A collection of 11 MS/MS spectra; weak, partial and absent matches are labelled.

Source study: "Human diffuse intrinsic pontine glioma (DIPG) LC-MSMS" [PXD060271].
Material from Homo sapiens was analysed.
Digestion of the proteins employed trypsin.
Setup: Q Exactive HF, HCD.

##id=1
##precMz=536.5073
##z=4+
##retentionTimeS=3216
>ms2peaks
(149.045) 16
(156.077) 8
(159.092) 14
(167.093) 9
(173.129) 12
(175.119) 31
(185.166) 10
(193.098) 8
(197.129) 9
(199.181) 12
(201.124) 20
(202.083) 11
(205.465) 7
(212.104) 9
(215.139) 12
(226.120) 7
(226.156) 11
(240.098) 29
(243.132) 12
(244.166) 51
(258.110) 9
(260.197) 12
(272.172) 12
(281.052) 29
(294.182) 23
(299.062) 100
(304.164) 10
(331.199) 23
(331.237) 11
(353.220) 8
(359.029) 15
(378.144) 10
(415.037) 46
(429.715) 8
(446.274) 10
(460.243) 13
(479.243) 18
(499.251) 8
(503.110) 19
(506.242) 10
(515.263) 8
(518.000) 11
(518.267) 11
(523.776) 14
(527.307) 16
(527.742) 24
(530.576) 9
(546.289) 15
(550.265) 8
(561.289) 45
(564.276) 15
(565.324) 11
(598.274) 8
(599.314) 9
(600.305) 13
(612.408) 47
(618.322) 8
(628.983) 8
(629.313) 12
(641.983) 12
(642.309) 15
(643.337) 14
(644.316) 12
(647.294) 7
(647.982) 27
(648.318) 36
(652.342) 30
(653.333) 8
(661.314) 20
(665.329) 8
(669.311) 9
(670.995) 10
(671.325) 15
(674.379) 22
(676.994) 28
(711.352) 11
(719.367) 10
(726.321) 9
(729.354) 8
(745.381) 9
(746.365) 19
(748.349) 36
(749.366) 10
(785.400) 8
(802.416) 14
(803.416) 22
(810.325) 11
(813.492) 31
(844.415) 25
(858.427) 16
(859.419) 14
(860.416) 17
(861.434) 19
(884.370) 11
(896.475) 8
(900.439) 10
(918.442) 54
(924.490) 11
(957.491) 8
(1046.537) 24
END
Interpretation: GGSGSH[Carbamidomethyl]NWGTVKDELTESPK
Estimated confidence: 55%
Could also be: [Carbamidomethyl]-GGSGSHNWGTVKDELTESPK, 15%
Observed mass: 2142.000 Da
Assigned peaks (best match): immonium W (159.09), b3 (202.08), y2-18 (226.16), y2 (244.17), y3 (331.20), y4 (460.24), y9-17^2 (515.26), y9^2 (523.78), y5 (561.29), y16^3 (628.98), y16^3 iso1 (629.31), y12-18^2 (643.34), y17^3 (647.98), y17^3 iso1 (648.32), y12^2 (652.34), y6 (674.38), y18^3 (676.99), b14-18^2 (726.32), y13^2 (745.38), y7-18 (785.40), y7 (803.42), y8-18 (900.44), y8 (918.44), y9 (1046.54)

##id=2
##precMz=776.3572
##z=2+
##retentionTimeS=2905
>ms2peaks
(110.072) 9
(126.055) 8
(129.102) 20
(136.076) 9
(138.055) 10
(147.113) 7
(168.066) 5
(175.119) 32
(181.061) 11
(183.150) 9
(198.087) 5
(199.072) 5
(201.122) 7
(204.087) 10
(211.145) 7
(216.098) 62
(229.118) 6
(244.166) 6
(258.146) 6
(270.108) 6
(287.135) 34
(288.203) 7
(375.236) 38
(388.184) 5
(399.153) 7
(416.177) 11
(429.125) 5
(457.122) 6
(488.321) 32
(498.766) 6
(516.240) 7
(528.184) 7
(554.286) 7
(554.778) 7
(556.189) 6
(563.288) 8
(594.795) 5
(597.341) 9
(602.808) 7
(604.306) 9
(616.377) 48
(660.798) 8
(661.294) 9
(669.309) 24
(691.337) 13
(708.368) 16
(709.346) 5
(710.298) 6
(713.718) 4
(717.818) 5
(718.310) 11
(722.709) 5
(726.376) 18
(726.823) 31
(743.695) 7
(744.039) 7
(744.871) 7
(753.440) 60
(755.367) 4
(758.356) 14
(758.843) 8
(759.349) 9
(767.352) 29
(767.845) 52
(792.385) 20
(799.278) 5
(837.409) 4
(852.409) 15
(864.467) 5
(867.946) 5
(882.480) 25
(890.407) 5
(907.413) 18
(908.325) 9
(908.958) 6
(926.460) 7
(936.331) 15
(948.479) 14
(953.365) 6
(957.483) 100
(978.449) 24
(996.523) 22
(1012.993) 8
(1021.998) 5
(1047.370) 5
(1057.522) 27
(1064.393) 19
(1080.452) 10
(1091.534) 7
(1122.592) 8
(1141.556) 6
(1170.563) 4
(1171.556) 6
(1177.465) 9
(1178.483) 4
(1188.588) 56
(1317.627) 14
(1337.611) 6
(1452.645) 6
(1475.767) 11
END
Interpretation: VDN[Ammonia-loss]DENEHQLSLR
Estimated confidence: 70%
Could also be: n/a
Observed mass: 1550.700 Da
Assigned peaks: immonium H (110.07), y1 (175.12), y2 (288.20), y3 (375.24), int DN[Ammonia-loss]DE (457.12), y4 (488.32), y8^2 (498.77), y9-18^2 (554.29), y9-17^2 (554.78), b5 (556.19), y9^2 (563.29), y5 (616.38), y11-17^2 (660.80), y11-17^2 iso1 (661.29), y11^2 (669.31), y12-18^2 (717.82), y12-17^2 (718.31), y12^2 (726.82), y6 (753.44), parent-18^2 (767.35), parent-17^2 (767.85), b7 (799.28), y7-18 (864.47), y7 (882.48), b8 (936.33), y8 (996.52), b9-17 (1047.37), b9 (1064.39), y11 (1337.61), y12 (1452.65)

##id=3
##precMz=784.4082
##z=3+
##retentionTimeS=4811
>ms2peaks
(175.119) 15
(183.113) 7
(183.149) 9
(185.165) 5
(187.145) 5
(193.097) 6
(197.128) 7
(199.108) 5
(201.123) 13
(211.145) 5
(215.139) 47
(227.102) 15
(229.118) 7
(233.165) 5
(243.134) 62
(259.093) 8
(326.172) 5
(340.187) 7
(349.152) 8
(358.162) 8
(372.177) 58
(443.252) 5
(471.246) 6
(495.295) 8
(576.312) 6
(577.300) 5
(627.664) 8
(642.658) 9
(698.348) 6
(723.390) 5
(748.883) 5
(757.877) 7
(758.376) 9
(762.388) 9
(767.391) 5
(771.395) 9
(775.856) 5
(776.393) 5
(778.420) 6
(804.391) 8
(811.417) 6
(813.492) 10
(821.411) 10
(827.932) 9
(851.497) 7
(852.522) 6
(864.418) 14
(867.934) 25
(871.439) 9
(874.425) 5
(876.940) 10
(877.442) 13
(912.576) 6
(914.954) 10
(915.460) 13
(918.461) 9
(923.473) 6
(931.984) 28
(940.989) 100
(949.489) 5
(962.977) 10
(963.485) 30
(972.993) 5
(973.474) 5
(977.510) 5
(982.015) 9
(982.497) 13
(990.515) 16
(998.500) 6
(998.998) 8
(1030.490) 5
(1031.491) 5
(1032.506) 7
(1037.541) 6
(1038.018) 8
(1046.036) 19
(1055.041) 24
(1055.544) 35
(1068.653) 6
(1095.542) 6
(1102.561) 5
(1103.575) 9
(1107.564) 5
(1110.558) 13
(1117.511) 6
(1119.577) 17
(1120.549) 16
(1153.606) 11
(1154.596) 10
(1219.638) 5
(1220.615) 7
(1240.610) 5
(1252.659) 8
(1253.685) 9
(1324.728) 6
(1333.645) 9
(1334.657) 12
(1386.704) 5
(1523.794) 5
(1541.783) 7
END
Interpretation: IEEVPELPLVVEDKVEGYKK with a calcium ion in place of two protons (+37.947 Da) (unlocalised)
Estimated confidence: 40%
Could also be: n/a
Observed mass: 2350.203 Da
Assigned peaks: int LP-28 (183.15), int VP (197.13), int PE-28 (199.11), int EV-28 (201.12), int LP (211.15), a2 (215.14), int PE (227.10), int EV (229.12), b2 (243.13), int EE (259.09), int EVP (326.17), int PEL (340.19), int EEV (358.16), b3 (372.18), a4 (443.25), b4 (471.25), y4 (495.30), y6 (723.39), y13-18^2 (762.39), y13^2 (771.40), y14^2 (827.93), y7 (851.50), y16-18^2 (931.98), y16^2 (940.99), y8-17 (949.49), y17-17^2 (982.02), y17^2 (990.52), b18-17^2 (1030.49), y18-18^2 (1046.04), y18^2 (1055.04), y18^2 iso1 (1055.54), y19-18^2 (1110.56), y19^2 (1119.58), y13-18 (1523.79), y13 (1541.78)

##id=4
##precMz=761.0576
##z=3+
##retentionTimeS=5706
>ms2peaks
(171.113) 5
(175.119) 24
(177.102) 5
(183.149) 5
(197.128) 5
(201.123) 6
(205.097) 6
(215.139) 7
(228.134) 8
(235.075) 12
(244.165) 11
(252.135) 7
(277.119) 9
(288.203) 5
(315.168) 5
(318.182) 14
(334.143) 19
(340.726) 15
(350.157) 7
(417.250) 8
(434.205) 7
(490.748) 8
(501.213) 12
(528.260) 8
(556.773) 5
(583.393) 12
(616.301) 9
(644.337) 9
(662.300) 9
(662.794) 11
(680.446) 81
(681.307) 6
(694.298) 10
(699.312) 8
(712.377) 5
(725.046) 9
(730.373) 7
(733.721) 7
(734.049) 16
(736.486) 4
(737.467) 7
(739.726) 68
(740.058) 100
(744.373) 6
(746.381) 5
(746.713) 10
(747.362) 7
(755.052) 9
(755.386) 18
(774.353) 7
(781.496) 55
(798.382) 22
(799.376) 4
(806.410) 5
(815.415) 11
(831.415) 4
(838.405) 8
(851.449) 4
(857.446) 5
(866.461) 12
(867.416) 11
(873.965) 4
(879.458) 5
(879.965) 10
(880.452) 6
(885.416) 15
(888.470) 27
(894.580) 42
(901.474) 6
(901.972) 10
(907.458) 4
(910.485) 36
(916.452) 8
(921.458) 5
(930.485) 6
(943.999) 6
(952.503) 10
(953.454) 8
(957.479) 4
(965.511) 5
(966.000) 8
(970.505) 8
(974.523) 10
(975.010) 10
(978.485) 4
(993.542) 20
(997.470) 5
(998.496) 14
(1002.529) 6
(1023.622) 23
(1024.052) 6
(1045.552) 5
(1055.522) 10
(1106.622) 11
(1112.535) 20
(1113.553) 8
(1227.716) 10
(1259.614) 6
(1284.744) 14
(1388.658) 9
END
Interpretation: unidentified
Observed mass: 2280.151 Da

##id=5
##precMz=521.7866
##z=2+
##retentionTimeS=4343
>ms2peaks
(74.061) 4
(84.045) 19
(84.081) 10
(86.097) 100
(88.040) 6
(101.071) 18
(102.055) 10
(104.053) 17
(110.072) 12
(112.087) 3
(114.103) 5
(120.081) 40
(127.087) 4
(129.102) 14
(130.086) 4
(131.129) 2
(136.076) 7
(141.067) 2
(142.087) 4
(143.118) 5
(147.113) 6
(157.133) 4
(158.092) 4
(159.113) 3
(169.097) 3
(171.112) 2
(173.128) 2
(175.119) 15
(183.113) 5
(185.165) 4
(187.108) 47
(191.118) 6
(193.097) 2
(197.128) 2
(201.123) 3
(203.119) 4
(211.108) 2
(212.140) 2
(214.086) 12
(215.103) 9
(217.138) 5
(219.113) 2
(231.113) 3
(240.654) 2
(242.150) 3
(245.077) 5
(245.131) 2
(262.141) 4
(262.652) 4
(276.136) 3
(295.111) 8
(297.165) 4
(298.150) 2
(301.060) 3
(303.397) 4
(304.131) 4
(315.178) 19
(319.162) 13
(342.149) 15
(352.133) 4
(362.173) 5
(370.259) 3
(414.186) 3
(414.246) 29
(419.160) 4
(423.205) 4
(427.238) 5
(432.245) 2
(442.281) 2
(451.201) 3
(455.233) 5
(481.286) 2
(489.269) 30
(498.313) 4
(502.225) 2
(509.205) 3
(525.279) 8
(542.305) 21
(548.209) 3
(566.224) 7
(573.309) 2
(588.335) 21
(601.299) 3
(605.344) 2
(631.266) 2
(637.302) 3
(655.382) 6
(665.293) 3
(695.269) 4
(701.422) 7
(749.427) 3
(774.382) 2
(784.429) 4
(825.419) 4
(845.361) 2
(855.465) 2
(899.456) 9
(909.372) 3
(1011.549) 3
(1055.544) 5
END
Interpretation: [Glu->pyro-Glu]-EVMLVGIGDK
Estimated confidence: 75%
Could also be: n/a
Observed mass: 1041.559 Da
Assigned peaks: a1 (84.05), immonium K-17 (84.08), immonium L/I (86.10), immonium D (88.04), immonium E (102.06), immonium M (104.05), y1-18 (129.10), y1-17 (130.09), y1 (147.11), a2 (183.11), b2-18 (193.10), b2 (211.11), y2 (262.14), y3 (319.16), b3 (342.15), a4 (427.24), y4 (432.25), b4 (455.23), y5 (489.27), y6 (588.34), y7 (701.42)

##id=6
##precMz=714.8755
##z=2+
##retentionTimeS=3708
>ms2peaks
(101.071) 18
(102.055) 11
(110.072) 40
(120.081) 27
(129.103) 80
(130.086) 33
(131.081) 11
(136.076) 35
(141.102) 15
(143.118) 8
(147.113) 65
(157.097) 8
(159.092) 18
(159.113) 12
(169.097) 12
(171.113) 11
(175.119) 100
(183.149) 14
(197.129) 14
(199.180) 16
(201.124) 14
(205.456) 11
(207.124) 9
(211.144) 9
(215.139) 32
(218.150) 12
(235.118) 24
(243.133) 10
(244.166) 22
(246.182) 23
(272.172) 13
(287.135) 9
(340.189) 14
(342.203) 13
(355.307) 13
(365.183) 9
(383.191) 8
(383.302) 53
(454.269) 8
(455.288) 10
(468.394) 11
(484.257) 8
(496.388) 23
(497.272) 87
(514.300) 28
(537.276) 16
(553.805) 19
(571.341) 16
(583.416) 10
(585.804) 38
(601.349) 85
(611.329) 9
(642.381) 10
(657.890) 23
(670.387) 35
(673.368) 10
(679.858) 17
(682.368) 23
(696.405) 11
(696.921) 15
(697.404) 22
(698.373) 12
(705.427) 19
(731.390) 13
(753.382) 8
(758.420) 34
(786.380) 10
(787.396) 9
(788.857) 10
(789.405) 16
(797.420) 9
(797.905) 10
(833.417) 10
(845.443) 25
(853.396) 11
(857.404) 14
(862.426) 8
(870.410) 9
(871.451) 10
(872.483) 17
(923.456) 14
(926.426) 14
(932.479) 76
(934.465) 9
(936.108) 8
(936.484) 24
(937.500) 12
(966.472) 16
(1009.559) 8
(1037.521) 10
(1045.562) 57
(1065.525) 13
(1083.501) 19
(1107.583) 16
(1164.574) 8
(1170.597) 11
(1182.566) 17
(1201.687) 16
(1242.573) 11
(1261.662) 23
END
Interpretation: VGTPHFM[Oxidation]APEVVK selected as M+1
Estimated confidence: 99%
Could also be: n/a
Formula: C65H102N16O18S; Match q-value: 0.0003; Species: Homo sapiens; Observed mass: 1427.736 Da (M+1 peak)
Assigned peaks: immonium E (102.06), immonium H (110.07), immonium F (120.08), a2 (129.10), y1-17 (130.09), y1 (147.11), b2 (157.10), y2 (246.18), y9^2 (537.28), y10-64^2 (553.81), y5 (571.34), y10^2 (585.80), y6 (642.38), parent-64^2 (682.37), b8 (857.40), y8-64 (872.48), y8 (936.48), b10 (1083.50), y10 (1170.60), b11 (1182.57)

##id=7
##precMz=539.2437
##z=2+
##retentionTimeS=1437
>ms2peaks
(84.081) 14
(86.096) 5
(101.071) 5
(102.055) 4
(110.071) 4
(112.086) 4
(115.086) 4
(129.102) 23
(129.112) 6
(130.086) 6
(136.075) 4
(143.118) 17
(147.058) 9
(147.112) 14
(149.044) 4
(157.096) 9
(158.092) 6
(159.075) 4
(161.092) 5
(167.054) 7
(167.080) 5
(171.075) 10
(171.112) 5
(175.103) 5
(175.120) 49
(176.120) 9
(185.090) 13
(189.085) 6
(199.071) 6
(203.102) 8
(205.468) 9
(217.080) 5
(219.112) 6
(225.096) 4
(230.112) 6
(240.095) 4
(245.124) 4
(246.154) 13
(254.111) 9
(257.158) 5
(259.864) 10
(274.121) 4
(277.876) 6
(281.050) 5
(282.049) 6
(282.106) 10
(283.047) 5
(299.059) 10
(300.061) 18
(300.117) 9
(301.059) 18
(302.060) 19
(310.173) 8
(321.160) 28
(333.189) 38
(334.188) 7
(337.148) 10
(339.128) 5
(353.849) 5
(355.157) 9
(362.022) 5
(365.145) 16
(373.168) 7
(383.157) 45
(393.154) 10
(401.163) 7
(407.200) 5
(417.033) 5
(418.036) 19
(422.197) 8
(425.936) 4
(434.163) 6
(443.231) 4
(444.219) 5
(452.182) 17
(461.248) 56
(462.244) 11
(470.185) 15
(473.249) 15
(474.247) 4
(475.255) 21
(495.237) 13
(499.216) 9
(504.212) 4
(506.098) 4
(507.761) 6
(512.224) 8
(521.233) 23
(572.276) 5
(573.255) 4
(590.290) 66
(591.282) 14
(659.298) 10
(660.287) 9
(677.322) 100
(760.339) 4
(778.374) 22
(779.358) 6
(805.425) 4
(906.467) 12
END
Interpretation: [Glu->pyro-Glu]-ESTTSEQSAR
Estimated confidence: 75%
Could also be: n/a
Observed mass: 1076.473 Da
Assigned peaks: immonium Q (101.07), immonium E (102.06), immonium R-17 (112.09), y1-17 (158.09), int SA (159.08), int ST-28 (161.09), a2 (171.08), y1 (175.12), int TT-18 (185.09), int ST (189.09), b2 (199.07), int TT (203.10), int SE (217.08), y2 (246.15), b3-18 (282.11), b3 (300.12), y3 (333.19), b4-18 (383.16), b4 (401.16), y4-18 (443.23), y4-17 (444.22), y4 (461.25), b5-18 (470.19), y5-18 (572.28), y5-17 (573.26), y5 (590.29), y6-18 (659.30), y6-17 (660.29), y6 (677.32), y7 (778.37)

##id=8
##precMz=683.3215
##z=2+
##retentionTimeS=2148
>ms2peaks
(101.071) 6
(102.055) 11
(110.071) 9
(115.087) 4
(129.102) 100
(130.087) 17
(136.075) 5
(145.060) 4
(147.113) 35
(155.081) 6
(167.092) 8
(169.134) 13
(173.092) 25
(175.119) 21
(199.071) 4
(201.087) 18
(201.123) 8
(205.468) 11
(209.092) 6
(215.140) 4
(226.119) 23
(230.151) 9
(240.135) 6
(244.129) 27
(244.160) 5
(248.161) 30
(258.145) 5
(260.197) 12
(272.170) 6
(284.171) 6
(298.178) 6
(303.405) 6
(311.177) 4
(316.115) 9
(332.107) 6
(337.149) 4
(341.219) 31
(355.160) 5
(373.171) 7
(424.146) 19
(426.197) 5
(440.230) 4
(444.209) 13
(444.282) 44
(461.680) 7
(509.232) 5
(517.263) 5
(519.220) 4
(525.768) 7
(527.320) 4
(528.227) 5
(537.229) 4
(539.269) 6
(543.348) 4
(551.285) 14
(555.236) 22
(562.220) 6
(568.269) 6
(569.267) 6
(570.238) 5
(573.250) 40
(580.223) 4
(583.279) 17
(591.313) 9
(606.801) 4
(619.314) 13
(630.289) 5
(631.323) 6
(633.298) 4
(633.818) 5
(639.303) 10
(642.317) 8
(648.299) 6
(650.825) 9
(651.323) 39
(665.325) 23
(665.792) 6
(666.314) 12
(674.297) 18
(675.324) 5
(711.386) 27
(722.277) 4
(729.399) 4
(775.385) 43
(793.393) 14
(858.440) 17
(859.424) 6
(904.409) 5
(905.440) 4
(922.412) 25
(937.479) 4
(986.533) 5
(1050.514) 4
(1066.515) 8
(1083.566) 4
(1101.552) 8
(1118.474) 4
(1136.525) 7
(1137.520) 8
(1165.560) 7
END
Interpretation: AEDKEW[Oxidation]M[Oxidation]PVTK
Estimated confidence: 90%
Could also be: n/a
Formula: C59H92N14O21S; Mass error: +0.2 ppm; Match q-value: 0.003; Species: Homo sapiens; Observed mass: 1364.628 Da
Assigned peaks: immonium E (102.06), y1-18 (129.10), y1-17 (130.09), y1 (147.11), a2 (173.09), b2 (201.09), y2-18 (230.15), y2 (248.16), int PVT (298.18), b3 (316.12), int EDK-18 (355.16), int EDK (373.17), b4-18 (426.20), b4 (444.21), y4 (444.28), b7^2 (461.68), y8-17^2 (517.26), y8^2 (525.77), y5-64 (527.32), y9-64^2 (551.29), b5-18 (555.24), b5 (573.25), y9^2 (583.28), y5 (591.31), parent-64^2 (651.32), y6-18 (775.39), y6 (793.39), y7-64 (858.44), y7-18 (904.41), y8-64 (986.53), y8 (1050.51), y9-64 (1101.55), b9 (1118.47), y9 (1165.56)

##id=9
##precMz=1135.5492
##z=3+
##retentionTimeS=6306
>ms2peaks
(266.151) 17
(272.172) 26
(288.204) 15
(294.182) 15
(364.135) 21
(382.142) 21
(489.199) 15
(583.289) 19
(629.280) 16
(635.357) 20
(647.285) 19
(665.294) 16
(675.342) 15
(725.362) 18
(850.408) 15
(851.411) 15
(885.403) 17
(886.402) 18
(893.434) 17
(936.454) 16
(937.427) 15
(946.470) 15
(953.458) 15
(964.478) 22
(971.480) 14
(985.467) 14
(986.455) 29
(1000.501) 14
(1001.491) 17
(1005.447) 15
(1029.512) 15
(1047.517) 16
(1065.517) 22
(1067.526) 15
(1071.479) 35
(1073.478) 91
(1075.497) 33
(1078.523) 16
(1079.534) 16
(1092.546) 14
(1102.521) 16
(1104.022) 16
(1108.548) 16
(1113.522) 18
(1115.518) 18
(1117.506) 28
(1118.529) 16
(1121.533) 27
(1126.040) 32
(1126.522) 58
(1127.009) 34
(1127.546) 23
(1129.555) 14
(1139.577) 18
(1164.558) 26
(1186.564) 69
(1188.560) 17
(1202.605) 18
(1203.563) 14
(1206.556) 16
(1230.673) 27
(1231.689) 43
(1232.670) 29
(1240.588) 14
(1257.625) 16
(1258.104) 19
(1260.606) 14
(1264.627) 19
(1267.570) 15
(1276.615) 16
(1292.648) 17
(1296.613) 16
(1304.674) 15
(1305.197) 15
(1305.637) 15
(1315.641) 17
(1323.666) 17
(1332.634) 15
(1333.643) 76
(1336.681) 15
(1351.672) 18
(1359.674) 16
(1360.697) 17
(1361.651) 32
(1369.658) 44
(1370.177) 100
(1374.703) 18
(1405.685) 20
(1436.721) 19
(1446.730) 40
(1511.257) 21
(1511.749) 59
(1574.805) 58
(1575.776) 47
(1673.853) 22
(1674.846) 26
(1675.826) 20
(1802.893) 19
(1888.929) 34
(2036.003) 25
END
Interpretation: FSM[Oxidation]PSVPDFETLFSQVQLFISTC[Carbamidomethyl]NGEHIR selected as M+2
Estimated confidence: 98%
Could also be: n/a
Formula: C152H228N38O47S2; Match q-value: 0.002; Species: Homo sapiens; Observed mass: 3403.626 Da (M+2 peak)
Assigned peaks: y2 (288.20), b3-18 (364.14), b3 (382.14), int PDFE (489.20), b6-18 (647.29), b6 (665.29), y6 (725.36), y7 (885.40), y7 iso1 (886.40), y16-17^2 (936.45), y8 (986.46), y9 (1073.48), y10 (1186.56), y11-18 (1315.64), y11 (1333.64), y23^2 (1369.66), y12 (1446.73), y26^2 (1511.26), y26^2 iso1 (1511.75), y13 (1574.81), y27-18^2 (1575.78), y14 (1673.85), y14 iso1 (1674.85), y16 (1888.93), y17 (2036.00)

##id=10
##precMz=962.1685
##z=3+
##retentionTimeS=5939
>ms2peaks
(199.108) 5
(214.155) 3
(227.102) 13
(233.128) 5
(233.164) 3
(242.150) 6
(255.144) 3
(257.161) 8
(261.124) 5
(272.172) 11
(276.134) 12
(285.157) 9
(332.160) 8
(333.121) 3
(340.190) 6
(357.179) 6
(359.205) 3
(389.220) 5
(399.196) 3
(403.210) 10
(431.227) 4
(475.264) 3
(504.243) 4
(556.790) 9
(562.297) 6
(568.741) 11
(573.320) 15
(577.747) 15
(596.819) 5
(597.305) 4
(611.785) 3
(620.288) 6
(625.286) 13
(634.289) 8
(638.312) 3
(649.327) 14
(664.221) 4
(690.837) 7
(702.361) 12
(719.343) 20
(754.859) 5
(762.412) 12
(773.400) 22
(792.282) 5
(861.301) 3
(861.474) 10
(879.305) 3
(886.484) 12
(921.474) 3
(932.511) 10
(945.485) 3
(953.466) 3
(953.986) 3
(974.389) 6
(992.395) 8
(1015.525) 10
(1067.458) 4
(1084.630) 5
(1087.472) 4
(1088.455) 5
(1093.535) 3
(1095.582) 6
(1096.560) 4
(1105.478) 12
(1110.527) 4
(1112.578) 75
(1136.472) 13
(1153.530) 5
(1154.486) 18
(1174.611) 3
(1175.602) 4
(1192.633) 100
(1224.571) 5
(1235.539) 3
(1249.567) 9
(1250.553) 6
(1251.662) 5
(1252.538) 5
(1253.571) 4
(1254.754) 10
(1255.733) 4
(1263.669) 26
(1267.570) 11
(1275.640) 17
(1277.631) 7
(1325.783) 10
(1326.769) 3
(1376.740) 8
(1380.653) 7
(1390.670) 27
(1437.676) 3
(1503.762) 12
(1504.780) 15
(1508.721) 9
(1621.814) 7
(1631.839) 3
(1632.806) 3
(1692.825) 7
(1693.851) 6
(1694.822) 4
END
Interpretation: [Carbamidomethyl]-NLNPHSTMDSILGALAPYAVLSSSNVR
Estimated confidence: 60%
Could also be: n/a
Observed mass: 2883.484 Da
Assigned peaks: int PY-28 (233.13), int LGA (242.15), a2 (257.16), int PY (261.12), b2 (285.16), int APY (332.16), b3 (399.20), int PYAV (431.23), y4 (475.26), y5 (562.30), b10-18^2 (568.74), b10^2 (577.75), y11^2 (596.82), b11-18^2 (625.29), b11^2 (634.29), y6 (649.33), b12^2 (690.84), b13^2 (719.34), b14^2 (754.86), y7 (762.41), y8 (861.47), y9 (932.51), b9 (1067.46), y10 (1095.58), b10-18 (1136.47), b10 (1154.49), y11-18 (1174.61), y11-17 (1175.60), y11 (1192.63), b11-18 (1249.57), b11-17 (1250.55), y12 (1263.67), b11 (1267.57), y13 (1376.74), b12 (1380.65), b13 (1437.68), b14 (1508.72), b15 (1621.81), b16 (1692.83)

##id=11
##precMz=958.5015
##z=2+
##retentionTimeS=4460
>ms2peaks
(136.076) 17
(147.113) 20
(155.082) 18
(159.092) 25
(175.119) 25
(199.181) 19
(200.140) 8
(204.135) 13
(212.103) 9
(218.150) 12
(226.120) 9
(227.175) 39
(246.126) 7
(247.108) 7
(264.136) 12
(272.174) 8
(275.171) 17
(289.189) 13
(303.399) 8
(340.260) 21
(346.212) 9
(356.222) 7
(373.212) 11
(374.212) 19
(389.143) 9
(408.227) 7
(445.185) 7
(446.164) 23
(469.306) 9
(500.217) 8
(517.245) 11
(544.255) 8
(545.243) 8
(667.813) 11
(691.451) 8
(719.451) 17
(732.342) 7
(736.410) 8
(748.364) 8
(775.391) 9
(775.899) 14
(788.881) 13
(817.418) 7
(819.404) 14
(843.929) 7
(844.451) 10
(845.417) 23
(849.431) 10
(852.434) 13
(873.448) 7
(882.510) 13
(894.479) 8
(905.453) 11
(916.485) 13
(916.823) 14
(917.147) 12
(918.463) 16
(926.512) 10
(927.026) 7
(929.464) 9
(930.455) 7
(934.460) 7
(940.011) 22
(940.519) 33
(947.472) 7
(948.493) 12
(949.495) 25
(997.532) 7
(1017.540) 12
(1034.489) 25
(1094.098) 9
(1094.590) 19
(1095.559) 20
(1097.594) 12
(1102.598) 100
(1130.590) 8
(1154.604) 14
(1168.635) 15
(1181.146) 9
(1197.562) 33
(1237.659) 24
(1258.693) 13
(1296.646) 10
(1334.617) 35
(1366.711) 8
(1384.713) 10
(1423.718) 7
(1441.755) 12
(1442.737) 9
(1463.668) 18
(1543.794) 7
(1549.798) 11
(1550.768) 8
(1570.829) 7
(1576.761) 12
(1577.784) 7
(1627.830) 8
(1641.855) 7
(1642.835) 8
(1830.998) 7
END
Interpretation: LIILEHYSQASE[Carbamidomethyl]WAAK
Estimated confidence: 65%
Could also be: n/a
Observed mass: 1914.988 Da
Assigned peaks: immonium Y (136.08), y1 (147.11), immonium W (159.09), a2 (199.18), y2-18 (200.14), y2 (218.15), b2 (227.18), y3 (289.19), b3 (340.26), int ILE (356.22), int IILE (469.31), y11^2 (667.81), a6 (691.45), b6 (719.45), y12^2 (732.34), y6 (748.36), y13^2 (788.88), y7 (819.40), y14^2 (845.42), b7 (882.51), y8-18 (929.46), y8 (947.47), parent-18^2 (949.50), y9 (1034.49), b9 (1097.59), b10 (1168.64), y10 (1197.56), b11-18 (1237.66), y11 (1334.62), b12-18 (1423.72), b12 (1441.76), y12 (1463.67), y13 (1576.76), b13 (1627.83)